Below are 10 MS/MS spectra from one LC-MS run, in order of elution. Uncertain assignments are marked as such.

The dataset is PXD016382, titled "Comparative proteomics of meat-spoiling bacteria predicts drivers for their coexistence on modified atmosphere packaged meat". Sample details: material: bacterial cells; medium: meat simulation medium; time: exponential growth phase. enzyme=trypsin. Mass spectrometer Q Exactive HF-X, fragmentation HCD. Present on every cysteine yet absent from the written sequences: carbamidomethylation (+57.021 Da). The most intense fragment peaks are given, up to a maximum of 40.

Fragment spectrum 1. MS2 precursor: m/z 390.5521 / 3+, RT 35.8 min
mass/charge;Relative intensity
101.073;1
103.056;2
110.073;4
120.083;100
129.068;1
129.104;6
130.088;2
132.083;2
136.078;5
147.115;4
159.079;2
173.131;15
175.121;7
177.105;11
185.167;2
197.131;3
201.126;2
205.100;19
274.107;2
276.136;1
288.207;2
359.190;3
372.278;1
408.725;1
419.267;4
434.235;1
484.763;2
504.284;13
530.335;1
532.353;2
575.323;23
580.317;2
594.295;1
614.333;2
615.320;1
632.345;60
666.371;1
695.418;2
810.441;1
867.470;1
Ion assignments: 147.12 y1 | 419.27 y4 | 532.35 y5 | 695.42 y6 | 810.44 y7 | 867.47 y8 | 434.24 y8^2 | 484.76 y9^2 | 201.13 b2 | 129.10 y1-H2O | 130.09 y1-NH3 | 173.13 a2 | 136.08 imm(Y)
Interpretation: SLTGDYLSGKK with an M+1 precursor
Confidence: highly likely, 90%
Other contenders: none
Intensity explained: 14%; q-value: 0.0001; Observed mass: 1168.634 Da (M+1 peak)

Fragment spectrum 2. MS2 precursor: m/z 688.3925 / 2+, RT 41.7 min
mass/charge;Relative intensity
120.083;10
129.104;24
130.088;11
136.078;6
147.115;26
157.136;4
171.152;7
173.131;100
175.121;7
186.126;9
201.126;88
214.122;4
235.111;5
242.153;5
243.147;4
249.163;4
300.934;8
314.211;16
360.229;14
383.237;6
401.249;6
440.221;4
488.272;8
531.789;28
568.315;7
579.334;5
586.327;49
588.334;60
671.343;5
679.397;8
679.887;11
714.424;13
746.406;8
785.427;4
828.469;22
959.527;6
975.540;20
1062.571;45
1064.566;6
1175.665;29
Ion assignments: 147.12 y1 | 360.23 y4 | 586.33 y6 | 714.42 y7 | 828.47 y8 | 975.54 y9 | 488.27 y9^2 | 1062.57 y10 | 531.79 y10^2 | 1175.67 y11 | 588.33 y11^2 | 201.13 b2 | 314.21 b3 | 401.25 b4 | 129.10 y1-H2O | 130.09 y1-NH3 | 568.32 y6-H2O | 383.24 b4-H2O | 173.13 a2 | 214.12 internal-GGV | 235.11 internal-SF | 243.15 internal-NK | 440.22 internal-PEGGV | 120.08 imm(F)
Interpretation: SILSFNKPEGGVK
Confidence: almost certain, 99%
Other contenders: none
Intensity explained: 85%; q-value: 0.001; Observed mass: 1374.770 Da; Cleavage: one end was not made by the enzyme

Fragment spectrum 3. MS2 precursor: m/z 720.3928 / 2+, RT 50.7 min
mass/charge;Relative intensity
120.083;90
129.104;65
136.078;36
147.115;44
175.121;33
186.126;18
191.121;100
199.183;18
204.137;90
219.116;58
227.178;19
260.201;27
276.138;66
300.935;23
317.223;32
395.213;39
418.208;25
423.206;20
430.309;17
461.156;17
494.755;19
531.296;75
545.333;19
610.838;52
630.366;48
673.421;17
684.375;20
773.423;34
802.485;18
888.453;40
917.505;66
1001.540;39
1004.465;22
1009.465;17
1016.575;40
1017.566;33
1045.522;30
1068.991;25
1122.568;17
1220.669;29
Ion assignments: 147.12 y1 | 204.14 y2 | 317.22 y3 | 430.31 y4 | 545.33 y5 | 802.49 y7 | 917.51 y8 | 1016.58 y9 | 1220.67 y11 | 610.84 y11^2 | 684.38 y12^2 | 219.12 b2 | 276.14 b3 | 423.21 b4 | 1122.57 b10 | 129.10 y1-H2O | 186.13 y2-H2O | 191.12 a2 | 395.21 a4 | 199.18 internal-II-CO | 227.18 internal-II | 120.08 imm(F)
Interpretation: AFGFVDEKDIIGK with an M+1 precursor
Confidence: almost certain, 99%
Other contenders: none
Intensity explained: 63%; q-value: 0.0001; Observed mass: 1438.771 Da (M+1 peak)

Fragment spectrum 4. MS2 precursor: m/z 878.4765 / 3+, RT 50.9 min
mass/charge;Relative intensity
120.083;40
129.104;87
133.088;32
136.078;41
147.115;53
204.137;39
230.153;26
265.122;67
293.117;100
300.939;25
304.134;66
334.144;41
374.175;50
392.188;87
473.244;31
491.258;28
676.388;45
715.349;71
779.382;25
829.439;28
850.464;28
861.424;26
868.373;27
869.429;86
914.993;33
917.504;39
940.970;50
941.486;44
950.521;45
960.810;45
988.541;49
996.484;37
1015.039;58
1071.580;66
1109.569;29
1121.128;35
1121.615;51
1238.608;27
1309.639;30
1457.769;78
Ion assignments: 147.12 y1 | 917.50 y8 | 988.54 y9 | 1457.77 y14 | 914.99 y18^2 | 950.52 y19^2 | 1015.04 y20^2 | 1071.58 y21^2 | 1121.13 y22^2 | 293.12 b2 | 392.19 b3 | 491.26 b4 | 129.10 y1-H2O | 374.18 b3-H2O | 473.24 b4-H2O | 265.12 a2 | 230.15 internal-TK | 136.08 imm(Y)
Interpretation: EYVVLEAAATKPDSGIATEQIEAVK with an M+1 precursor
Confidence: highly likely, 90%
Other contenders: none
Intensity explained: 52%; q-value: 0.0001; Observed mass: 2632.408 Da (M+1 peak)

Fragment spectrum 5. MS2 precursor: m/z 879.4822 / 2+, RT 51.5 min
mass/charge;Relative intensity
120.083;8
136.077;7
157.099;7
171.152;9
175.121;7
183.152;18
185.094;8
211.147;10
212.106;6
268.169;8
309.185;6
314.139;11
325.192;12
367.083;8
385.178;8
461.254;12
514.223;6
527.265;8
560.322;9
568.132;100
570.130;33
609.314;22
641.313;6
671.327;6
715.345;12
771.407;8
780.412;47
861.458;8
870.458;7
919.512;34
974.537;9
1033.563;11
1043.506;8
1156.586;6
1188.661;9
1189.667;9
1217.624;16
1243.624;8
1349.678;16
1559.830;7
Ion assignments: 175.12 y1 | 461.25 y4 | 560.32 y5 | 919.51 y8 | 1033.56 y9 | 1349.68 y12 | 1559.83 y14 | 780.41 y14^2 | 1217.62 y10-H2O | 609.31 y10-H2O^2 | 771.41 y14-H2O^2 | 171.15 a2 | 268.17 internal-PLG | 325.19 internal-PLGG | 527.27 internal-PLGGW(+15.99) | 641.31 internal-PLGGW(+15.99)N | 136.08 imm(Y)
Interpretation: VVPLGGW(+15.99)NPYVVSAQR
Confidence: about even, 40%
Other contenders: another sequence or form, about even, 60%
Observed mass: 1756.950 Da

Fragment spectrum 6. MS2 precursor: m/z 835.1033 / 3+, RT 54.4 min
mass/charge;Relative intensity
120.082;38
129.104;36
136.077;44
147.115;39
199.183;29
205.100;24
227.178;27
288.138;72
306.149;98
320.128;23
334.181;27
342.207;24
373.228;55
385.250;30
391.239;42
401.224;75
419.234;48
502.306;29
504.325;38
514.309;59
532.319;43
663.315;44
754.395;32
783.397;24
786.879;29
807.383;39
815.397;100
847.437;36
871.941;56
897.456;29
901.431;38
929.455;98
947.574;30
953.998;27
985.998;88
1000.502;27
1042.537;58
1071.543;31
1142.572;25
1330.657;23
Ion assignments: 147.12 y1 | 502.31 y4 | 754.40 y6 | 901.43 y7 | 1000.50 y8 | 1071.54 y9 | 1142.57 y10 | 1330.66 y12 | 786.88 y15^2 | 815.40 y16^2 | 871.94 y17^2 | 929.46 y18^2 | 986.00 y19^2 | 1042.54 y20^2 | 205.10 b2 | 306.15 b3 | 419.23 b4 | 532.32 b5 | 129.10 y1-H2O | 783.40 y16-CH4SO^2 | 897.46 y18-CH4SO^2 | 954.00 y19-CH4SO^2 | 288.14 b3-H2O | 401.22 b4-H2O | 514.31 b5-H2O | 391.24 a4 | 504.33 a5 | 199.18 internal-IL-CO | 227.18 internal-IL | 342.21 internal-LID | 385.25 internal-GTIL | 120.08 imm(F)
Interpretation: FGTILIDLGGGQSTAAVM(+15.99)HDNQLK with an M+1 precursor
Confidence: almost certain, 99%
Other contenders: none
Intensity explained: 83%; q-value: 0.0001; Observed mass: 2502.288 Da (M+1 peak)

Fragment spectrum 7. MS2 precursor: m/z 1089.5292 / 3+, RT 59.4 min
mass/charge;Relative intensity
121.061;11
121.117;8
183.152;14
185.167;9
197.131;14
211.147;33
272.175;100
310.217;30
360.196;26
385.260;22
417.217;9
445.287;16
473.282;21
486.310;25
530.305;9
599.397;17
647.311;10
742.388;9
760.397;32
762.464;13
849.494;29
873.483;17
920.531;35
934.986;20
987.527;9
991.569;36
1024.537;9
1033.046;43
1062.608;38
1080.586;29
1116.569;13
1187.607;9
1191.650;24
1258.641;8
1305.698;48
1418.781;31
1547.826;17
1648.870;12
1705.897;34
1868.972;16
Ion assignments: none
Interpretation: unidentified
Observed mass: 3265.566 Da

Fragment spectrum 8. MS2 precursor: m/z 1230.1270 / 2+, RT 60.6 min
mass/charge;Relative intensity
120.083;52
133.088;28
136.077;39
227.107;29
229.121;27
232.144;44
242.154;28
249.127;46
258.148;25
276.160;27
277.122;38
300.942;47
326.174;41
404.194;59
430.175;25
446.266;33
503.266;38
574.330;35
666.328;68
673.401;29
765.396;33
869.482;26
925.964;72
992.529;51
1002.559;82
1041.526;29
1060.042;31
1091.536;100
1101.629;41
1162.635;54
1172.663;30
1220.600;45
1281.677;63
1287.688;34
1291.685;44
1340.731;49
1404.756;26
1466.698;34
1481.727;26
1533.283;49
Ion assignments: 276.16 y2 | 1091.54 y10 | 258.15 y2-H2O | 1220.60 prec-H2O^2 | 120.08 imm(F) | 136.08 imm(Y)
Interpretation: ITYPEVGAFFLEPQTTDTTAEK with an M+1 precursor
Confidence: about even, 45%
Other contenders: another sequence or form, about even, 55%
Observed mass: 2458.239 Da (M+1 peak)

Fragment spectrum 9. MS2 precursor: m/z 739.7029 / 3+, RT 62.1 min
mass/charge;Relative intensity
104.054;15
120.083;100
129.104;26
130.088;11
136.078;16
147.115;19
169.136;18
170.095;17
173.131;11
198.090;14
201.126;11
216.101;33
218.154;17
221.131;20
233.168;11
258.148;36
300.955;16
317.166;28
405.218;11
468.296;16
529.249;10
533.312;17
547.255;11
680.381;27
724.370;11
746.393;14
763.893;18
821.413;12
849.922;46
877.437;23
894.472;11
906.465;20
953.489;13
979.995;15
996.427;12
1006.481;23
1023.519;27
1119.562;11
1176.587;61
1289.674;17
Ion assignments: 147.12 y1 | 218.15 y2 | 468.30 y4 | 746.39 y6 | 877.44 y7 | 1006.48 y8 | 1119.56 y9 | 1176.59 y10 | 1289.67 y11 | 216.10 b3 | 129.10 y1-H2O | 130.09 y1-NH3 | 201.13 y2-NH3 | 198.09 b3-H2O | 529.25 internal-YDHL | 104.05 imm(M) | 120.08 imm(F) | 136.08 imm(Y)
Interpretation: GGTFGSFTTAIGLEMYDHLAK with an M+1 precursor
Confidence: almost certain, 99%
Other contenders: none
Intensity explained: 52%; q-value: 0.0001; Observed mass: 2216.087 Da (M+1 peak)

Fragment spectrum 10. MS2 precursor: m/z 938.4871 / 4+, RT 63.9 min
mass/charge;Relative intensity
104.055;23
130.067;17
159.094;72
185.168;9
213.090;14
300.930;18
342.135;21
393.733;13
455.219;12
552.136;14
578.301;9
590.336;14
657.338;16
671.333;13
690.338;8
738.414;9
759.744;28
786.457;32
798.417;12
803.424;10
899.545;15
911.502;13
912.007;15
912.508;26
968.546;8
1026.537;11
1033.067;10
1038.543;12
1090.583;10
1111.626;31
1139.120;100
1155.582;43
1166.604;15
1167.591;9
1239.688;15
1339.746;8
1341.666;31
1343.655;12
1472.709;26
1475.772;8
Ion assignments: 590.34 y6 | 786.46 y8 | 393.73 y8^2 | 899.55 y9 | 1111.63 y11 | 1239.69 y12 | 738.41 y14^2 | 912.01 y17^2 | 968.55 y18^2 | 1033.07 y19^2 | 1090.58 y20^2 | 1139.12 y21^2 | 759.74 y21^3 | 803.42 y22^3 | 798.42 b7 | 911.50 b8 | 1026.54 b9 | 1155.58 b10 | 578.30 b10^2 | 1341.67 b11 | 671.33 b11^2 | 1472.71 b12 | 185.17 a2 | 213.09 internal-PD | 342.14 internal-PDE | 455.22 internal-PDEI | 104.06 imm(M) | 159.09 imm(W) | 912.51 y17^2 isotope
Interpretation: LVYDHGLLDEWMPDEIYALHVQPDLPVGTIGSR with an M+2 precursor
Confidence: almost certain, 99%
Other contenders: none
Intensity explained: 82%; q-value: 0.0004; Observed mass: 3749.919 Da (M+2 peak)